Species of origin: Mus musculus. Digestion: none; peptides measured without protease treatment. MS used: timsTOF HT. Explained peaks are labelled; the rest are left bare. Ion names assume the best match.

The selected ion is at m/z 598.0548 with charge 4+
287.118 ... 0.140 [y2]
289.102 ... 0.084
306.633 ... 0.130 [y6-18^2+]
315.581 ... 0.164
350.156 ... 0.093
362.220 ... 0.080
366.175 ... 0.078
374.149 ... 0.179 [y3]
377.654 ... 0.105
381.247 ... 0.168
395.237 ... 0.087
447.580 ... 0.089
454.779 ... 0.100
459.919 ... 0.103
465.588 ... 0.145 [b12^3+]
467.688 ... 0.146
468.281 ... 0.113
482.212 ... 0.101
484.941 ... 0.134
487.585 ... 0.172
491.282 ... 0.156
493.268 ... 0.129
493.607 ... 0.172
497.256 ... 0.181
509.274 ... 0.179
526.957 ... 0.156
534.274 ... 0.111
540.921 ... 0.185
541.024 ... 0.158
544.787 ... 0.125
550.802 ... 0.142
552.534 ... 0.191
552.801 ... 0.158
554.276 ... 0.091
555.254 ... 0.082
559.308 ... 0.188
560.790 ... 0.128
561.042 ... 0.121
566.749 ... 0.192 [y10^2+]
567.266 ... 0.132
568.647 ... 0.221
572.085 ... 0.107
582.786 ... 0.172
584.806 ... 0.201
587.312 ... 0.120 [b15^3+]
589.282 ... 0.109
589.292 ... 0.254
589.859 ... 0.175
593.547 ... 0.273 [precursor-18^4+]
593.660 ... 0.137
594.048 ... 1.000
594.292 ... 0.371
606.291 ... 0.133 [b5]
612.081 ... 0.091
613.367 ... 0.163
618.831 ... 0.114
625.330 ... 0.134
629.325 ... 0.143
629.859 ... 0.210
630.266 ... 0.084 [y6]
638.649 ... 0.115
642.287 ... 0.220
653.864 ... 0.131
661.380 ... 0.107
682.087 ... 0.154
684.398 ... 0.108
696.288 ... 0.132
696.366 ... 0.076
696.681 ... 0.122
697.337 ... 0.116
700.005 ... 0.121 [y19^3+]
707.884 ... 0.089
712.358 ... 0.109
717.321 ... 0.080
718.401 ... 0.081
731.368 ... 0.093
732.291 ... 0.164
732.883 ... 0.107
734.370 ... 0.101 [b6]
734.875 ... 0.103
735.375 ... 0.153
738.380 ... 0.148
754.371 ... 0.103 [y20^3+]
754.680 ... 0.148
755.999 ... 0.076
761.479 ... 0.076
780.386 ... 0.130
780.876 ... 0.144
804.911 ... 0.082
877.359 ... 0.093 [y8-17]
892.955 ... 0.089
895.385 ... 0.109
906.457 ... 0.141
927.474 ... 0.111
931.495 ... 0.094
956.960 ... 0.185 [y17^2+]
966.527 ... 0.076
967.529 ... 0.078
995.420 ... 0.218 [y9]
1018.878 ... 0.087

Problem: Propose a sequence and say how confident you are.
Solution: {"KYNAEKPKNAIHTYTQAGSHM": "99%"}